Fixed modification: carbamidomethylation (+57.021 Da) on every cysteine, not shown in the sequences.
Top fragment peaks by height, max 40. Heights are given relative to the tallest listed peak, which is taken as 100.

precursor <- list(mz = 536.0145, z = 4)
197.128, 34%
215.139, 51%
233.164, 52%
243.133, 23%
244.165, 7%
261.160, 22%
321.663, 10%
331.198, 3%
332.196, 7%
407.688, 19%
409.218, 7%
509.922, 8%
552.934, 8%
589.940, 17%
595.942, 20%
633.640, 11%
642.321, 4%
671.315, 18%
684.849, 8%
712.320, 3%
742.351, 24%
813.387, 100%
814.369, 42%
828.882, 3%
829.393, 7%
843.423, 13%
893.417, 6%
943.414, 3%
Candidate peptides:
1. ELLEELRDSLEGDSSHSPK (very high, 99%)
Mods: none | Molecular formula: C89H145N25O36 | Mass error: +0.2 ppm | Bond coverage: 9 of 18 | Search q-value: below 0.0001 | Organism: Pseudomonas putida | Observed mass: 2140.029 Da | Stretches of unproven order: E1-L2, L6-L10, G12-D13, S14-H16, P18-K19
Peaks accounted for:
215.139,a2+
814.369,y8+
243.133,b2+
595.942,y16+++
407.688,y8++
633.640,y17+++
321.663,y6++
552.934,y15+++
509.922,y14+++
244.165,y2+
893.417,y16++
642.321,y6+
943.414,y9+
331.198,y3+

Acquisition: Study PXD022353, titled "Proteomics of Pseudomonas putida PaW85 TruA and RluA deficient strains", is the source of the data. The analysed material came from Pseudomonas putida KT2440. Recorded for this sample: strain: PaW85 (KT2440 isogenic); material: whole cells; genotype: rluA deletion; medium: M9 glucose + casamino acids; time: mid-log phase. The protease used was trypsin. Instrument of acquisition: LTQ Orbitrap XL.